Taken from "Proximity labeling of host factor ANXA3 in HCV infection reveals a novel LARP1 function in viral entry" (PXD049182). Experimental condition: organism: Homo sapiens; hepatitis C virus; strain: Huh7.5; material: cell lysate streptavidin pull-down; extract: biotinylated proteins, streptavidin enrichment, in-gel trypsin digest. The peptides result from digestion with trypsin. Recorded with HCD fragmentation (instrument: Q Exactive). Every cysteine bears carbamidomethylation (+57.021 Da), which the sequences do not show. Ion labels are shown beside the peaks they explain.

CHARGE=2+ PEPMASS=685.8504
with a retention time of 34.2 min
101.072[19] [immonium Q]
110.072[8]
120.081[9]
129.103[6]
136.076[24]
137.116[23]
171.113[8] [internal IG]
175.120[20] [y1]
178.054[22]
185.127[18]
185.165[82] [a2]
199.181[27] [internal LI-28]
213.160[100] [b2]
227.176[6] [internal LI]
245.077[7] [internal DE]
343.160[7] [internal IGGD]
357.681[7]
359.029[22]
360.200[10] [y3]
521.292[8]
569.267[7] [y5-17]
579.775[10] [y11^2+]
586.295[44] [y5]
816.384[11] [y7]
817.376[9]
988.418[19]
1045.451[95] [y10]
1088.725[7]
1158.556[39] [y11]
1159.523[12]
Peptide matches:
#1 VLIGGDETPEGQR	firm
PTMs: none; Theoretical neutral mass: 1369.6838 Da; Mass error: +1.8 ppm; Intensity explained: 72%; Bond coverage: 6 of 12; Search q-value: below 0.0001; Protein match: UDP-glucose 6-dehydrogenase (UGDH, O60701); Observed mass: 1369.686 Da